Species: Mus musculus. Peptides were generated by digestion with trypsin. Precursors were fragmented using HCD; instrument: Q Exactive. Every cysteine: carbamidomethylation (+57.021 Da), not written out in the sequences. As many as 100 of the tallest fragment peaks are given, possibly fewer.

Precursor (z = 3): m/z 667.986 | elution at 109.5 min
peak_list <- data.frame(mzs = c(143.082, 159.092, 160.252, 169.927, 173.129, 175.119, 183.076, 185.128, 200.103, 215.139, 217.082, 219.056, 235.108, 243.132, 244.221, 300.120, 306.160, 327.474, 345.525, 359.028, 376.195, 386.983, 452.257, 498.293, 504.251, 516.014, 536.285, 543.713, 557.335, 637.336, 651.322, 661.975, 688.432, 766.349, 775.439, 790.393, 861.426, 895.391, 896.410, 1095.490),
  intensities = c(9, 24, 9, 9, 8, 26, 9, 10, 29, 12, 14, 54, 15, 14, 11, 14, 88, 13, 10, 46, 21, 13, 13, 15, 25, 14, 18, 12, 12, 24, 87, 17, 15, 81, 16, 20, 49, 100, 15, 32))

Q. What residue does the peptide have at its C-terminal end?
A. Arginine, written R.

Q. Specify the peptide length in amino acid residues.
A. The peptide has 17 residues.

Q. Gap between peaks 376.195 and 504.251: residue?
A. The observed gap, 128.056, agrees with the residue mass of glutamine (Q), 128.059.

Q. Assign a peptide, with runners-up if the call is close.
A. TDTLIEYASLEDFQNSR (firm)

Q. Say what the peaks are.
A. 175.12 -> y1; 215.14 -> internal-TL; 217.08 -> b2; 235.11 -> internal-YA; 243.13 -> internal-IE; 300.12 -> b3-H2O; 376.20 -> y3; 504.25 -> y4; 651.32 -> y5; 661.98 -> p-H2O(3+); 766.35 -> y6; 895.39 -> y7